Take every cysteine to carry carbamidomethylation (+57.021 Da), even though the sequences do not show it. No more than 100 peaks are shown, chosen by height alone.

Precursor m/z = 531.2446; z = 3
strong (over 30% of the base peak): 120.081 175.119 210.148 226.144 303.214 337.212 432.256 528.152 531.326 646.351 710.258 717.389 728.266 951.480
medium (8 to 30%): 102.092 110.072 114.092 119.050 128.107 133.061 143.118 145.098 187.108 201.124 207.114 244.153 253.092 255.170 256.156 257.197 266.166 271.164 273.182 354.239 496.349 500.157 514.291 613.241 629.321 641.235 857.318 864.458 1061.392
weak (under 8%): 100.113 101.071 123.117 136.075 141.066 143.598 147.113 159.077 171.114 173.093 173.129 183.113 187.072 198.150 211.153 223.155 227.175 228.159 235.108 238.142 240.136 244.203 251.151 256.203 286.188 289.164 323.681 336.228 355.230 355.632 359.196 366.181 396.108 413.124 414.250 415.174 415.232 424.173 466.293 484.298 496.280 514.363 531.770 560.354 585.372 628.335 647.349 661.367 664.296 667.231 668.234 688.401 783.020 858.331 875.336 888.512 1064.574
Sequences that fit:
1. DCDHLSFADVEKR (secure, 98%)
Modifications: only the fixed ones
Elemental formula: C66H102N20O24S
Precursor mass error: +1.5 ppm
Bond coverage: 9 of 12
From protein: dihydrolipoyllysine-residue succinyltransferase (ACA1_320830, L8GT97)
Order not fixed by the main ion series: D1-H4
Fragment annotation:
mz,ion
646.351,y5
120.081,imm F
303.214,y2
432.256,y3
717.389,y6
175.119,y1
728.266,b6
528.152,b4
710.258,b6-H2O
951.480,y8
110.072,imm H
641.235,b5
253.092,int DH
266.166,y4(2+)
613.241,a5
857.318,b7-H2O
864.458,y7
629.321,y5-NH3
500.157,a4
1061.392,b9
201.124,int LS
207.114,int SF-CO
173.129,int LS-CO
1064.574,y9
647.349,y5 13C
223.155,int HL-CO
251.151,int HL
875.336,b7
359.196,y6(2+)
413.124,int CDH
286.188,y2-NH3
414.250,y3-H2O
628.335,y5-H2O
323.681,y5(2+)
187.072,int AD
355.632,b6-H2O(2+)
235.108,int SF
415.232,y3-NH3
159.077,int AD-CO
143.598,y2-NH3(2+)
183.113,int LS-H2O

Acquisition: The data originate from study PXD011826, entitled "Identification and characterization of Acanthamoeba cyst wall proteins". Sampled organism(s): Acanthamoeba castellanii str. Neff. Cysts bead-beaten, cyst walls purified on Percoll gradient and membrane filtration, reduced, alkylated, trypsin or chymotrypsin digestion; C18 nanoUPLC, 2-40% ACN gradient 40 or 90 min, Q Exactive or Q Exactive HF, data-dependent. Experimental condition: strain: Neff; material: purified mature cyst walls. Cleaved with trypsin.